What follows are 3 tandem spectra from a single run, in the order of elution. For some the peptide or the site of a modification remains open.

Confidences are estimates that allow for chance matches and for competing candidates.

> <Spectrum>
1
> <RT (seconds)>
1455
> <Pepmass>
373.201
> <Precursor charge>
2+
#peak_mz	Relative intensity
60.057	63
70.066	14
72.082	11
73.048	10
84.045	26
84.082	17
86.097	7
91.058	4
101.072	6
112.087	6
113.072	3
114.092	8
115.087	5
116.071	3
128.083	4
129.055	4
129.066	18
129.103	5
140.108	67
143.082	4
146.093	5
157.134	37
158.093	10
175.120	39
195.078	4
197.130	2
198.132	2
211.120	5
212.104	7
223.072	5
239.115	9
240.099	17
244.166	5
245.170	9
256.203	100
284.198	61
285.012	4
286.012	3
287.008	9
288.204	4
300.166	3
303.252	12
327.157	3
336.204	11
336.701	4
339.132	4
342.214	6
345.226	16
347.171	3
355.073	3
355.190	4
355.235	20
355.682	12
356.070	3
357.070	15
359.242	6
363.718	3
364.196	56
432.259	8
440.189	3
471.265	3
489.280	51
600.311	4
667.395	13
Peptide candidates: {"QQGSGLR": "fairly confident, 95%"}
Peak assignments: y1+ +R (175.120), y2+ +L (288.204), y3+ +G (345.226), y4+ +S (432.259), y5+ +G (489.280), y1-NH3+ (158.093), y5-H2O+ (471.265), y6-NH3+ (600.311), y6-H2O++ (300.166), b2-H2O+ (239.115), b2-NH3+ (240.099), b5-H2O+ (440.189), a1+ (101.072), precursor-H2O++ (364.196), Imm-Q-NH3 (84.045), Imm-L/I (86.097), Imm-R-NH3 (112.087)

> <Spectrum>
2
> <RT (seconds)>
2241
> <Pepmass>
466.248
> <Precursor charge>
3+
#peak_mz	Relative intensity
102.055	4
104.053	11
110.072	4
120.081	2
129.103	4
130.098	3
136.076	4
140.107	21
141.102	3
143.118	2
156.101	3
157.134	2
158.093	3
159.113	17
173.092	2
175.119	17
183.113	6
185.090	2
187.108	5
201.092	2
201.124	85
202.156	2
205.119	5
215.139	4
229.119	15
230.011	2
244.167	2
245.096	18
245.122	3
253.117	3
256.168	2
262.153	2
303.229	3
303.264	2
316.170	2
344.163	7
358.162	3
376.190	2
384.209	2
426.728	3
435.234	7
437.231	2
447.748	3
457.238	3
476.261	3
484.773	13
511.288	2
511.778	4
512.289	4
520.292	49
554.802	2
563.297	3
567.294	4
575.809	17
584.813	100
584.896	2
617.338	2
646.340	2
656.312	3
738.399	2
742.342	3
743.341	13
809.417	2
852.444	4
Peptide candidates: {"DLEAVNSRLHSR": "confident, 98%"}
Peak assignments: y1+ +R (175.119), y2+ +S (262.153), y4+ +LH (512.289), y7++ +NSR (435.234), y8++ +V (484.773), y9++ +A (520.292), y10++ +E (584.813), b2+ +DL (229.119), b3+ +E (358.162), y1-NH3+ (158.093), y2-NH3+ (245.122), y6-NH3+ (738.399), y7-NH3+ (852.444), y7-NH3++ (426.728), y8-NH3++ (476.261), y9-H2O++ (511.288), y9-NH3++ (511.778), y10-H2O++ (575.809), a2+ (201.124), Imm-E (102.055), Imm-H (110.072)

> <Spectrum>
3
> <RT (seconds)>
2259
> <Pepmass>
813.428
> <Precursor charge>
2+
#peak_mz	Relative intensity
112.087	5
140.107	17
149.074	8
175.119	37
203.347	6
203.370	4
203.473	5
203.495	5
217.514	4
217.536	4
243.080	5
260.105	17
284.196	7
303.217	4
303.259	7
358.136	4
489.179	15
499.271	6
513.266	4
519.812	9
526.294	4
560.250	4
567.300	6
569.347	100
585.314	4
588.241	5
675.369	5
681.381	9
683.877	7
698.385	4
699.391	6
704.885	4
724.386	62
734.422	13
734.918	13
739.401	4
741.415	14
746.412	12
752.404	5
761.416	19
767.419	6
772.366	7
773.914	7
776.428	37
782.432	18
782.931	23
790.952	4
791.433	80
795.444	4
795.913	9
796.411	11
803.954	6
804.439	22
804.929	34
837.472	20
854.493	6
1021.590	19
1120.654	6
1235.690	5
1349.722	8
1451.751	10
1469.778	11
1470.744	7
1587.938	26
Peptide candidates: none found

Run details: The biological material was derived from Homo sapiens. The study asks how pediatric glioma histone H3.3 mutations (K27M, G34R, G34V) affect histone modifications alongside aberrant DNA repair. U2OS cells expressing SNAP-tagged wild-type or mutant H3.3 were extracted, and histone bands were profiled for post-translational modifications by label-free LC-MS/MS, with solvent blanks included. Experimental condition: strain: U2OS; material: cells (histone gel bands from total extract). Peptides were generated by digestion with trypsin. Measured on Q Exactive HF (HCD).